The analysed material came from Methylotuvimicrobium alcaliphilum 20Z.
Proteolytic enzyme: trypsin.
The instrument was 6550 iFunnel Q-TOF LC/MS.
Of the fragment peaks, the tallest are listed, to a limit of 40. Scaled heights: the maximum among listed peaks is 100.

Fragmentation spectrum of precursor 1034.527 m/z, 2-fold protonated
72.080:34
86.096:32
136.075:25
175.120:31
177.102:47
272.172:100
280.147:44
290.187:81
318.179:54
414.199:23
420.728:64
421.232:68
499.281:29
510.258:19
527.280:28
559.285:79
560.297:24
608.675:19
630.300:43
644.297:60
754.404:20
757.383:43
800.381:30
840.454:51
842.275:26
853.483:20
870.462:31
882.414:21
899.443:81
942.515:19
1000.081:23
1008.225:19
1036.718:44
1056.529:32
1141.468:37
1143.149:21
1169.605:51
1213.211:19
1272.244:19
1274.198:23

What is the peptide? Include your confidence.
1) VADQISDAVLDALLEQDPR	0.99

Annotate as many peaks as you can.
272.172 is y2 | 899.443 is b9 | 644.297 is y5 | 1169.605 is y10 | 757.383 is y6 | 72.080 is Imm-V | 86.096 is Imm-L/I | 1056.529 is y9 | 870.462 is y7 | 175.120 is y1 | 800.381 is b8 | 527.280 is b5 | 414.199 is b4 | 882.414 is b9-NH3 | 510.258 is b5-NH3

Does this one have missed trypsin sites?
No.